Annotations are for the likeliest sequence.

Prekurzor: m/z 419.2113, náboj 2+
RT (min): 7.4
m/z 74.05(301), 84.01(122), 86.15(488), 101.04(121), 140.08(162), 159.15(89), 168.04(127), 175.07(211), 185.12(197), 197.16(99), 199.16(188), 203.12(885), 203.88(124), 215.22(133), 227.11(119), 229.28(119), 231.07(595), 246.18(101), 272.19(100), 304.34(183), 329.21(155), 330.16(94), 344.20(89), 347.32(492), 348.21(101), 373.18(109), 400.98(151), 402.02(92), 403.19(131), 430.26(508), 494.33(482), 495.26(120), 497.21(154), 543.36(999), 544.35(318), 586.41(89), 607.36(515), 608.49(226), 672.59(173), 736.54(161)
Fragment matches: 74.05 = a1, 86.15 = immonium L/I, 175.07 = y1, 203.12 = a2, 229.28 = y2-NH3, 231.07 = b2, 246.18 = y2, 304.34 = y5(2+), 329.21 = y3-H2O, 344.20 = b3, 347.32 = y3, 494.33 = y4, 495.26 = y4 iso1, 607.36 = y5, 608.49 = y5 iso1, 736.54 = y6
Leading candidate: TEIM[Oxidation]TAR
Assignment confidence: very strong
Other contenders: nothing close
Modified residues: oxidation on M4
Backbone bonds with an ion: 6 of 6
From protein: Microtubule associated protein SPM2 (SPM2, S8GR18)
Protein's organism: Toxoplasma gondii
Precursor neutral mass: 836.408 Da
Residues the ladder does not order: none

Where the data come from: Sample species: Toxoplasma gondii. The proteins were cleaved with trypsin. Mass spectrometer used: Orbitrap Eclipse. Low-resolution MS/MS; allow 0.5 m/z on fragment masses.